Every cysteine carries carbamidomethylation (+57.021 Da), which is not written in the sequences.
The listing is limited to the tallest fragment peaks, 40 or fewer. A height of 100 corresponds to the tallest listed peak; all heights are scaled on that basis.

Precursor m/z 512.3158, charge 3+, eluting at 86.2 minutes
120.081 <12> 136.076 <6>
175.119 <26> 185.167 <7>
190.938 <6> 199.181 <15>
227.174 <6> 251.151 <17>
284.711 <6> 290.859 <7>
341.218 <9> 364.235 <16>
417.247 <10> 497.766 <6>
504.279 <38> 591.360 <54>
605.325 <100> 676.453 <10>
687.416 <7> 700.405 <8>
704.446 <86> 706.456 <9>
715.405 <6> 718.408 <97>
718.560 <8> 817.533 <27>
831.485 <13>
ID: IHILNLLITSLER [near certain, 99%]
Mods: none
Formula: C70H123N19O19
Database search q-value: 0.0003
Protein match: MKIAA0225 protein (Nup205, Q6ZQG1)
Location: 1044-1056
Protein's organism: Mus musculus
Order not fixed by the main ion series: I1-H2, L4-N5, L11-E12
Peak labels: 175.119 is y1+, 417.247 is y3+, 504.279 is y4+, 605.325 is y5+, 718.408 is y6+, 831.485 is y7+, 251.151 is b2+, 364.235 is b3+, 591.360 is b5+, 704.446 is b6+, 817.533 is b7+, 700.405 is y6-H2O+, 687.416 is b6-NH3+, 676.453 is a6+, 199.181 is internal IL-CO, 227.174 is internal IL, 341.218 is internal ILN

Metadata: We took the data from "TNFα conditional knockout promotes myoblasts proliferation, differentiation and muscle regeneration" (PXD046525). Sample from Mus musculus. Recorded for this sample: material: primary myoblasts; genotype: floxed control (Tnf flox); time: 2 days differentiation; extract: cytoplasmic protein fraction. The protease here was trypsin. Instrument: Orbitrap Exploris 480 (fragmentation by HCD).